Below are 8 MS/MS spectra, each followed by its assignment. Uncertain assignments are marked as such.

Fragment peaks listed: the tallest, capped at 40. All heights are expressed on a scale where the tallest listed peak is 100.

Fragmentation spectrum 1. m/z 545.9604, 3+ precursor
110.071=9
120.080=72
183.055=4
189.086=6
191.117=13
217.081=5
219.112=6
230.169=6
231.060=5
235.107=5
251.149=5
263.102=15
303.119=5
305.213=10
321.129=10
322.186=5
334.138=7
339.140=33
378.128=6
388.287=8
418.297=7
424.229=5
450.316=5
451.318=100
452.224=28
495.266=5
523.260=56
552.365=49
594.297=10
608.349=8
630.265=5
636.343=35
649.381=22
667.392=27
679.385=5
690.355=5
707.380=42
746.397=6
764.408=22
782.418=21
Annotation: y1 +K[TMTpro] 451.318 | y2 +T 552.365 | y3 +D 667.392 | y4 +D 782.418 | b3 +NSH 339.140 | b4 +I 452.224 | b5 +A 523.260 | b6 +I 636.343 | b7 +A 707.380 | y3-H2O 649.381 | y4-H2O 764.408 | b3-H2O 321.129 | b7-NH3 690.355 | a4 424.229 | a5 495.266 | a6 608.349 | a7 679.385 | internal-DT-CO 189.086 | internal-AF-CO 191.117 | internal-DT 217.081 | internal-AF 219.112 | internal-DD 231.060 | internal-FD-CO 235.107 | internal-HI 251.149 | internal-FD 263.102 | internal-HIA 322.186 | internal-AFD 334.138 | internal-FDD 378.128 | immonium H 110.071 | immonium F 120.080 | whole tag 305.213
Suggested sequence: NSHIAIAFDDTK[TMTpro]
Estimated confidence: 0.99
Monoisotopic mass: 1634.8589 Da
Mass error: +0.3 ppm
Matched intensity: 92%
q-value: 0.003

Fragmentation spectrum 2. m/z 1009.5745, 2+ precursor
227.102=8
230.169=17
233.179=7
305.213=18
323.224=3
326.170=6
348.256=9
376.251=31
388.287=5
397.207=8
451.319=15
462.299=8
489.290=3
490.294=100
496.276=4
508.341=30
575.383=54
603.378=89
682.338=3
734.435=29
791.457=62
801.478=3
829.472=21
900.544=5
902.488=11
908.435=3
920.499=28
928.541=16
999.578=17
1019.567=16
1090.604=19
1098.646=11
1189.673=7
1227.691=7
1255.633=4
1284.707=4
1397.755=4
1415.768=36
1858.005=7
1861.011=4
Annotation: y1 +K[TMTpro] 451.319 | y2 +G 508.341 | y4 +PE 734.435 | y5 +G 791.457 | y6 +E 920.499 | y7 +V 1019.567 | y8 +A 1090.604 | y9 +V 1189.673 | y11 +PE 1415.768 | b1 +[TMTpro]-A 376.251 | b2 +N 490.294 | b3 +I 603.378 | b5 +PE 829.472 | b6 +V 928.541 | b7 +A 999.578 | b8 +V 1098.646 | b9 +E 1227.691 | b10 +G 1284.707 | y6-H2O 902.488 | y11-H2O 1397.755 | a1 348.256 | a2 462.299 | a3 575.383 | a5 801.478 | a6 900.544 | internal-PE 227.102 | internal-PEV 326.170 | internal-PEVA 397.207 | internal-PEVAV 496.276 | whole tag 305.213
Suggested sequence: [TMTpro]-ANIPEVAVEGPEGK[TMTpro]
Estimated confidence: 0.99
Monoisotopic mass: 2017.1341 Da
Mass error: +0.2 ppm
Matched intensity: 92%
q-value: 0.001
Termini: one end was not made by the enzyme

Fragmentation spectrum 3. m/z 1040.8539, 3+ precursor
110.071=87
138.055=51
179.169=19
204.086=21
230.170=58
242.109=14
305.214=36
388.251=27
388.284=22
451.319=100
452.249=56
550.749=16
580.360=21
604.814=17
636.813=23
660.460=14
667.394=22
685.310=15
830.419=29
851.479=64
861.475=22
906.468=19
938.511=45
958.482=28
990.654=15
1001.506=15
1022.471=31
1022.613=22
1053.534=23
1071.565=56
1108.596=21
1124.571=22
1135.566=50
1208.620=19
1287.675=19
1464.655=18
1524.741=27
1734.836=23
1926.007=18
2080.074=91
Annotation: y1 +K[TMTpro] 451.319 | y2 +E 580.360 | y3 +S 667.394 | y5 +PS 851.479 | y6 +S 938.511 | y7 +D 1053.534 | y8 +A 1124.571 | y14 1734.836 | b1 +[TMTpro]-M[Oxidation] 452.249 | b6 1022.471 | b7 +L 1135.566 | b8(2+) +H 636.813 | y17-H2O 2080.074 | b5-CH4SO 830.419 | b6-CH4SO 958.482 | b7-CH4SO 1071.565 | b8-CH4SO 1208.620 | immonium H 110.071 | whole tag 305.214
Suggested sequence: [TMTpro]-M[Oxidation]PETN[Deamidated]QLHLPNPSSQADSPSSEK[TMTpro] picked at isotope +1
Estimated confidence: 0.65
Next best: [TMTpro]-M[Oxidation]PETNQ[Deamidated]LHLPNPSSQADSPSSEK[TMTpro] picked at isotope +1 (0.25)

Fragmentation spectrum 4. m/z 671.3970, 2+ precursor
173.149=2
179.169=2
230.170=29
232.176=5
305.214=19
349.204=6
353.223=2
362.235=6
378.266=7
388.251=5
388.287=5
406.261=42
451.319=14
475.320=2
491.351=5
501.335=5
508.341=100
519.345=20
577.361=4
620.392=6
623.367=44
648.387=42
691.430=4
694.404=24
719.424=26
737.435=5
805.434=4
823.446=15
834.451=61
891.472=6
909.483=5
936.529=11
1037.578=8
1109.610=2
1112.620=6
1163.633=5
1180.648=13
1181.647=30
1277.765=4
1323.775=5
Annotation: y1 +K[TMTpro] 451.319 | y2 +G 508.341 | y3 +N[Deamidated] 623.367 | y4 +A 694.404 | y5 +E 823.446 | y6 +I 936.529 | b1 +[TMTpro]-T 406.261 | b2 +I 519.345 | b3 +E 648.387 | b4 +A 719.424 | b5 +N[Deamidated] 834.451 | b6 +G 891.472 | y5-H2O 805.434 | b2-H2O 501.335 | a1 378.266 | a2 491.351 | a3 620.392 | a4 691.430 | whole tag 305.214
Suggested sequence: [TMTpro]-TIEAN[Deamidated]GK[TMTpro]
Estimated confidence: 0.99
Monoisotopic mass: 1340.7797 Da
Mass error: -0.2 ppm
Matched intensity: 75%
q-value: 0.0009

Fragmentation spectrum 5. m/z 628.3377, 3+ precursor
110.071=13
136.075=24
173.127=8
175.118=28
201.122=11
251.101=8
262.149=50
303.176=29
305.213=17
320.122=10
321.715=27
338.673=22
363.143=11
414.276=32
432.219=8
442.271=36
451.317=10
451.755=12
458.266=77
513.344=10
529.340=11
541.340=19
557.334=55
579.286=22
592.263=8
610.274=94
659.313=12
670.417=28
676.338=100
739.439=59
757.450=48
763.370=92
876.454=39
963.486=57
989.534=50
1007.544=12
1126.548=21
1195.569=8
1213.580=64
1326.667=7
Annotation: y1 +R 175.118 | y2 +Q 303.176 | y3 +E 432.219 | y4 +F 579.286 | y5 +P 676.338 | y5(2+) 338.673 | y6 +S 763.370 | y7 +L 876.454 | y8 +S 963.486 | y9 +Y 1126.548 | y10 +S 1213.580 | y11 +I 1326.667 | b1 +[TMTpro]-H[Oxidation] 458.266 | b2 +V 557.334 | b3 +I 670.417 | b4 +S 757.450 | b6 +YS 1007.544 | y5-NH3 659.313 | y10-H2O 1195.569 | b4-H2O 739.439 | b5-H2O(2+) 451.755 | b6-H2O 989.534 | a2 529.340 | internal-IS-CO 173.127 | internal-IS 201.122 | internal-SY 251.101 | immonium H 110.071 | immonium Y 136.075 | whole tag 305.213
Suggested sequence: [TMTpro]-H[Oxidation]VISYSLSPFEQR
Estimated confidence: 0.75
Next best: another sequence or form (0.25)

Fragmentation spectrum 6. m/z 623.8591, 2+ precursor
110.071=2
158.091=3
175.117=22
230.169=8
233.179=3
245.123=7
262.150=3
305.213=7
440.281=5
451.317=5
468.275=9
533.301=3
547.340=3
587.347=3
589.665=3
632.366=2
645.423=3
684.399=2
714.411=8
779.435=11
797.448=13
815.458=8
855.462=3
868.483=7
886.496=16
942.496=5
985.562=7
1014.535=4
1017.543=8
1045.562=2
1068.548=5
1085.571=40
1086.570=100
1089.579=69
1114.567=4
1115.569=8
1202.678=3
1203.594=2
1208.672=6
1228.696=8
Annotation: y1 +R 175.117 | y2 +S 262.150 | y5 +TAV 533.301 | y6 +V 632.366 | y7 +F 779.435 | b1 +[TMTpro]-Y 468.275 | b3 +FV 714.411 | b4 +T 815.458 | b5 +A 886.496 | b6 +V 985.562 | y1-NH3 158.091 | y2-NH3 245.123 | b4-H2O 797.448 | b5-H2O 868.483 | a1 440.281 | a2 587.347 | whole tag 305.213
Suggested sequence: [TMTpro]-YFVTAVSR
Estimated confidence: 0.99
Monoisotopic mass: 1245.7042 Da
Mass error: -0.5 ppm
Matched intensity: 31%
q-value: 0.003

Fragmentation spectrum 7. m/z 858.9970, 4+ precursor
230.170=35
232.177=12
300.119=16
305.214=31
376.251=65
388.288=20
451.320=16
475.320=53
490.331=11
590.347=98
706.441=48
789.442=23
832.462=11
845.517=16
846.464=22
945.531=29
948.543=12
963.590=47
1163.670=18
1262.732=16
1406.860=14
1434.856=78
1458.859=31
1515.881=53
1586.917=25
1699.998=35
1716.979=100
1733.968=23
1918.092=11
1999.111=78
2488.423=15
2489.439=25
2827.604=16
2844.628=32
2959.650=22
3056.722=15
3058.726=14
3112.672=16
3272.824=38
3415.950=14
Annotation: y1 +K[TMTpro] 451.320 | y4 +PGT 706.441 | y6 +TR 963.590 | y8 +AE 1163.670 | y9 +V 1262.732 | y11 +PV 1458.859 | y12 +G 1515.881 | y13 +A 1586.917 | y14 +L 1699.998 | y17 +PSD 1999.111 | y19 +GK[TMTpro] 2488.423 | y23(3+) 948.543 | b1 +[TMTpro]-A 376.251 | b2 +V 475.320 | b3 +N[Deamidated] 590.347 | b5 +QA 789.442 | b6 +G 846.464 | b7 +V 945.531 | b9 +GK[TMTpro] 1434.856 | b12 +PSD 1733.968 | b14 +LA 1918.092 | y5-NH3 845.517 | a9 1406.860 | p(2+) 1716.979 | internal-PSD 300.119 | internal-GK[TMTpro] 490.331 | whole tag 305.214 | y19 M+1 2489.439
Suggested sequence: [TMTpro]-AVN[Deamidated]QAGVGK[TMTpro]PSDLAGPVVAETRPGTK[TMTpro]
Estimated confidence: 0.99
Monoisotopic mass: 3431.9558 Da
Mass error: +0.9 ppm
Matched intensity: 80%

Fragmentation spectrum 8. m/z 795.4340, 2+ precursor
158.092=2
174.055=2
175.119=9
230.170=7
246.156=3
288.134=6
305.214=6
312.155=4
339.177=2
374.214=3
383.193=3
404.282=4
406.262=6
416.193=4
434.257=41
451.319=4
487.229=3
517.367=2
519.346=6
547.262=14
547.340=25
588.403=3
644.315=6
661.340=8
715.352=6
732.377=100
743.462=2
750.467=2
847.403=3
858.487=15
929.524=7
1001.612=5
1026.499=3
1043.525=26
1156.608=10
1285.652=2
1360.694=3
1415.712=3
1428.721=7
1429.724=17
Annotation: y1 +R 175.119 | y2 +A 246.156 | y3 +Q 374.214 | y5 +PW[Trp->Kynurenin] 661.340 | y6 +A 732.377 | y7 +D 847.403 | y9 +PV 1043.525 | y10 +I 1156.608 | b1 +[TMTpro]-E 434.257 | b2 +I 547.340 | b4 +PV 743.462 | b5 +D 858.487 | b6 +A 929.524 | y1-NH3 158.092 | y4-NH3 547.262 | y5-NH3 644.315 | y6-NH3 715.352 | y9-NH3 1026.499 | a1 406.262 | a2 519.346 | internal-PW[Trp->Kynurenin] 288.134 | internal-PVD 312.155 | internal-PVDA 383.193 | internal-PW[Trp->Kynurenin]Q 416.193 | internal-APW[Trp->Kynurenin]Q 487.229 | whole tag 305.214
Suggested sequence: [TMTpro]-EIPVDAPW[Trp->Kynurenin]QAR
Estimated confidence: 0.90
Monoisotopic mass: 1588.8534 Da
Mass error: +0.0 ppm
Matched intensity: 84%
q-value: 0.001

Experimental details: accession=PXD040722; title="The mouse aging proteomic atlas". Species: Mus musculus. The peptides come from proteins digested with trypsin. The mass spectrometer used for acquisition was Orbitrap Fusion Lumos.